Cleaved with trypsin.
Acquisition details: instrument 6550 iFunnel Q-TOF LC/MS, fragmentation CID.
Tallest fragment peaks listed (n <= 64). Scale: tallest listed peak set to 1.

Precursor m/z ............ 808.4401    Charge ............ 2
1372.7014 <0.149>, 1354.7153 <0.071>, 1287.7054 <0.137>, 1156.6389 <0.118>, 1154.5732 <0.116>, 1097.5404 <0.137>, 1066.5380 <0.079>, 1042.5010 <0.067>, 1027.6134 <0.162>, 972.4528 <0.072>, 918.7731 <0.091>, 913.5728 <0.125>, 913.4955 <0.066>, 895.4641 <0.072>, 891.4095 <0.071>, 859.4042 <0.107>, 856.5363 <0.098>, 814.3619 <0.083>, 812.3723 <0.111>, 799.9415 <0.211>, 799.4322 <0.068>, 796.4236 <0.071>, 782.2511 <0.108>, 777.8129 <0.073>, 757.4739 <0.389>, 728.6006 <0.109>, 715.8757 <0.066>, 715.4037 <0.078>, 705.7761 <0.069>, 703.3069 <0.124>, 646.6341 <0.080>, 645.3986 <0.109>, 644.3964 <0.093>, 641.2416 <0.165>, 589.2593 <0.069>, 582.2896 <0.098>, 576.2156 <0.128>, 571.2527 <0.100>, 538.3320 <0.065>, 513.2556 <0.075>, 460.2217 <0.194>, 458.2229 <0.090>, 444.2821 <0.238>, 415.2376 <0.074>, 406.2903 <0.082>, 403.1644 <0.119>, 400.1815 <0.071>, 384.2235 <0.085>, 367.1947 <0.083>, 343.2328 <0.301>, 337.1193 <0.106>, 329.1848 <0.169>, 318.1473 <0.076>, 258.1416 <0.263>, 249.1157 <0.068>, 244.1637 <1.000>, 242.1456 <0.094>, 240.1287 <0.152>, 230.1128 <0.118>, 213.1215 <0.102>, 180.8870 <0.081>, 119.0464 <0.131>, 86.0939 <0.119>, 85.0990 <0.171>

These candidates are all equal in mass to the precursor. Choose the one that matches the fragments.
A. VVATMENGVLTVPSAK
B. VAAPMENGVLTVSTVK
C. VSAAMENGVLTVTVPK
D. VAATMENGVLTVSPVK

C. The counts of b and y ions that match are 0 for A, 1 for B, 18 for C and 2 for D.

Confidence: 99%
Peak assignments: y2 (244.1637), y7 (757.4739), y3 (343.2328), b3 (258.1416), y4 (444.2821), parent-NH3++ (799.9415), b5 (460.2217), b4 (329.1848), y10 (1027.6134), b14 (1372.7014), y12 (1287.7054), y9 (913.5728), b7 (703.3069), imm. L/I (86.0939), internal AAME (403.1644), y11 (1156.6389), internal SAA (230.1128), b12-H2O (1154.5732), b9 (859.4042), b6-H2O (571.2527), y8 (856.5363), y6 (644.3964), internal NGVL (384.2235), y14++ (715.4037), b14-H2O (1354.7153), internal ENGV (400.1815), b6 (589.2593), parent-H2O++ (799.4322)